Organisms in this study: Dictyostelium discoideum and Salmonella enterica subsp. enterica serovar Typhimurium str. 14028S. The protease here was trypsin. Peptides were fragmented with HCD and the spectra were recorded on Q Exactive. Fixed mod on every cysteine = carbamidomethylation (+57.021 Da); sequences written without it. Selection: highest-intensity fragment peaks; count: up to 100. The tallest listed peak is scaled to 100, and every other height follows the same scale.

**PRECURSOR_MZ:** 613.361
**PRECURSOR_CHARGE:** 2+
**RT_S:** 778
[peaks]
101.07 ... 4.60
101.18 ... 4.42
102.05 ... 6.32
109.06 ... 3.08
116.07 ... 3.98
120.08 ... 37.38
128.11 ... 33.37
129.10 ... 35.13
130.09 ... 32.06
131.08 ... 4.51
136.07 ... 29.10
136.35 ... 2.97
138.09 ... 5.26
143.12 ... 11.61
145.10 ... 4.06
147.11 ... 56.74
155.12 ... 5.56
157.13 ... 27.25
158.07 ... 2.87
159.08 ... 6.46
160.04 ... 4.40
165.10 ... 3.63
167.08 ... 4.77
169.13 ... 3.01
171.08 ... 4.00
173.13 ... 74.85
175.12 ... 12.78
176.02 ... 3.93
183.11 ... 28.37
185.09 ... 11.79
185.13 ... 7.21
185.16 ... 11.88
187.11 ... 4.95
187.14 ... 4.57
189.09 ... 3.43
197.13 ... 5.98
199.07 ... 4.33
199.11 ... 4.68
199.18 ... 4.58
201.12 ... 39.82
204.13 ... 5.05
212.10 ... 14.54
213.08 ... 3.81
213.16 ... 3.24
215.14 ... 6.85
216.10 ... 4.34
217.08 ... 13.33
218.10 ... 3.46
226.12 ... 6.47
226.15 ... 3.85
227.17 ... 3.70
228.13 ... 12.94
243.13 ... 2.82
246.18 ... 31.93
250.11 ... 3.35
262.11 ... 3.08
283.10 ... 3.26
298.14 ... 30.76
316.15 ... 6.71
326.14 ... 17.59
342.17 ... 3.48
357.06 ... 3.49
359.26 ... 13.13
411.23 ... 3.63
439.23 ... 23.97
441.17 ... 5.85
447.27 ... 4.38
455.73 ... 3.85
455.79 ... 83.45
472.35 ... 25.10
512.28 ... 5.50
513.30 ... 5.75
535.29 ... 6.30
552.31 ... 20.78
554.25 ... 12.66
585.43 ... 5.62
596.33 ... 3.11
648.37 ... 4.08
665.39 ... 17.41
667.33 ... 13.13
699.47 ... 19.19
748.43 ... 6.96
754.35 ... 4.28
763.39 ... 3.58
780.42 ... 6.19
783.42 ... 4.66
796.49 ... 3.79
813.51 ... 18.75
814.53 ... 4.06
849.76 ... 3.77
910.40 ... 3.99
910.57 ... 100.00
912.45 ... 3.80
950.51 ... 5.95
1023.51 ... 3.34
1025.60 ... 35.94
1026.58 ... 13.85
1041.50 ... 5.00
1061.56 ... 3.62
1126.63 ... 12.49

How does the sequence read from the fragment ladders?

The precursor ion at m/z 613.361 carries charge 2+, so its neutral mass is 1224.707 Da.

Start at 19.018 (water plus a proton) and follow the y series from the C-terminus:
y1 147.11: +128.09 = K
y2 246.18: +99.07 = V
y3 359.26: +113.08 = L/I
y4 472.35: +113.09 = L/I
y5 585.43: +113.08 = L/I
y6 699.47: +114.04 = N
y7 813.51: +114.04 = N
y8 910.57: +97.06 = P
y9 1025.60: +115.03 = D
y10 1126.63: +101.03 = T
What remains between the final y ion and the whole peptide (MH+)? 99.08 = V

b ions: N-terminus first, starting mass one proton (1.007):
b2 201.12: +200.11 = maybe L/I + S, or T + V; order not shown
b3 316.15: +115.03 = D

The match is VTDPNNILIVK (calculated mass 1224.708 Da). The ladders do not distinguish L from I.

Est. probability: 0.99
Matched peaks:
ion	m/z
y1-H2O	129.10
y1-NH3	130.09
y1	147.11
a2	173.13
b2-H2O	183.11
DP-CO internal	185.09
IV-CO internal	185.16
TD-CO internal	189.09
TD-H2O internal	199.07
IL-CO internal	199.18
b2	201.12
PN internal	212.10
DP internal	213.08
IV internal	213.16
TD internal	217.08
IL internal	227.17
NI internal	228.13
y2	246.18
b3-H2O	298.14
b3	316.15
PNN internal	326.14
NNI internal	342.17
y3	359.26
PNNI internal	439.23
DPNN internal	441.17
y8-NH3(2+)	447.27
y8(2+)	455.79
y4	472.35
y9(2+)	513.30
PNNIL internal	552.31
y5	585.43
PNNILI internal	665.39
y6	699.47
y7-NH3	796.49
y7	813.51
y8	910.57
y9	1025.60
y10	1126.63